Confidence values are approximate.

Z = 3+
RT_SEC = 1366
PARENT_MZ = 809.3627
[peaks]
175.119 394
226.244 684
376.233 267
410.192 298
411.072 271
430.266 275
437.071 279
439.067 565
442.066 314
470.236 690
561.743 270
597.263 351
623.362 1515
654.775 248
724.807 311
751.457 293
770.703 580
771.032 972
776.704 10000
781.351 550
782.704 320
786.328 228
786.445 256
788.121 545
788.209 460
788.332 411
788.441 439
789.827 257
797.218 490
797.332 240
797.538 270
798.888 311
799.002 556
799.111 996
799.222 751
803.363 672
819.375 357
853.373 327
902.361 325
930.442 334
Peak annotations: 175.119 y1 +R, 623.362 y5, 751.457 y6 +K, 376.233 y6 2+, 470.236 b4, 819.375 b7 +PHD, 410.192 b7 2+, 561.743 b10 2+ +SSE, 597.263 b11 2+ +A, 654.775 b12 2+ +D, 902.361 b16 2+, 724.807 b14-H3PO4 2+, 853.373 b16-H3PO4 2+, 776.704 p-H3PO4 3+, 803.363 p-H2O 3+
Proposed sequence: RSPEPHDSSEADS[Phospho]AEKPTHIR
Estimated probability: 90%
Mods: phosphorylation on S13 | Calculated monoisotopic mass: 2425.0659 Da | Precursor mass error: +0.1 ppm | Cleavages seen: 8 of 20 | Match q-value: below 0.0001

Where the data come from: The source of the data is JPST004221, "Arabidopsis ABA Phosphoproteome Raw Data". Derived from Arabidopsis thaliana. The sample: strain: Col-0; genotype: wild type; material: shoot; treatment: abscisic acid (ABA); dose: 50 µM; time: 90 min; extract: phosphopeptide enrichment (HAMMOC). Digested with trypsin. Instrument: Q Exactive (fragmentation by HCD).